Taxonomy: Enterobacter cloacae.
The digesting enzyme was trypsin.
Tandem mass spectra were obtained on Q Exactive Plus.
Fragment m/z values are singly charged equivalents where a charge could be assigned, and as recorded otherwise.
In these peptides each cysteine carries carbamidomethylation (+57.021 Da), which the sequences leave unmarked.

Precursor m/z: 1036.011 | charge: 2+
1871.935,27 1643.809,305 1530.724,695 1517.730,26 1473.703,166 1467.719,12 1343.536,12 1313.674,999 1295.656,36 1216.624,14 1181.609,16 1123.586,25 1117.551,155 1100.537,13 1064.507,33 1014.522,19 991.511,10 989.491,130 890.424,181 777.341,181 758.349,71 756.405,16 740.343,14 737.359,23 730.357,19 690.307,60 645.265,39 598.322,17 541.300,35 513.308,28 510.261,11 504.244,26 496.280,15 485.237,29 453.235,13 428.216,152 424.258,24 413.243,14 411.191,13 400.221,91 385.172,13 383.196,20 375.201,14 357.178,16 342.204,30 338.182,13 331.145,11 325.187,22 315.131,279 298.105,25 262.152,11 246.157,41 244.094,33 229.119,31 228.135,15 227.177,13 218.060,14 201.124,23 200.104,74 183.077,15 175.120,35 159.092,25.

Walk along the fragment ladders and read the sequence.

With m/z 1036.011 and charge 2+, the precursor has a neutral mass of 2070.007 Da.

Starting from water plus a proton (19.018), the y series reads from the C-terminus:
y1 175.120: +156.102 = R
y2 246.157: +71.037 = A
y3 375.201: +129.044 = E
y4 504.244: +129.043 = E
y? 690.307: +186.063 = a gap that may be W, or A + D, or E + G (this step gives no order)
y? 777.341: +87.034 = S
y? 890.424: +113.083 = L/I
y? 989.491: +99.067 = V
y? 1117.551: +128.060 = Q
y? 1216.624: +99.073 = V
y? 1313.674: +97.050 = P
y? 1473.703: +160.029 = C(+57.02)
y? 1530.724: +57.021 = G
y? 1643.809: +113.085 = L/I
y? 1871.935: +228.126 = a gap that may be D + L/I, or E + V (this step gives no order)
Step from the final y ion to the whole peptide (MH+): 199.08 = a gap that may be A + Q (this step gives no order)

The b-ion series, read from the N-terminus, with a start of 1.007 (one proton):
b2 200.104: +199.097 = a gap that may be A + Q (this step gives no order)
b3 315.131: +115.027 = D
b4 428.216: +113.085 = L/I
b5 541.300: +113.084 = L/I
b6 598.322: +57.022 = G
b7 758.349: +160.027 = C(+57.02)
b? 1181.609: +423.260 = an unread stretch

So far the sequence reads (199.097 Da)DLLGCPVQVLS(186.063 Da)EEAR, with masses in place of the unread parts. Each L may be isoleucine.

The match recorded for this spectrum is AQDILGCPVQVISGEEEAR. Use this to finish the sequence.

Gap 199.097 -> AQ (199.096)
Gap 186.063 -> GE (186.064)
Calculated mass 2070.005 Da; observed 2070.007 Da.

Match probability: 99%
Peak assignments: 1313.67: y12; 1530.72: y14; 1643.81: y15; 315.13: b3; 777.34: y7; 890.42: y8; 1473.70: y13; 1117.55: y10; 428.22: b4; 989.49: y9; 400.22: a4; 200.10: b2; 758.35: b7; 690.31: y6; 246.16: y2; 1295.66: y12-H2O; 541.30: b5; 175.12: y1; 244.09: QD internal; 229.12: DI internal; 342.20: DIL internal; 513.31: a5; 1871.94: y17; 504.24: y4; 298.11: b3-NH3; 424.26: PVQV internal; 201.12: IS internal; 737.36: y13++; 325.19: PVQ internal; 730.36: a7; 598.32: b6; 1181.61: b11; 357.18: QDI internal; 183.08: b2-NH3; 228.14: VQ internal; 218.06: GC internal; 375.20: y3; 1216.62: y11; 740.34: b7-H2O; 227.18: IL internal; 411.19: b4-NH3; 331.15: LGC internal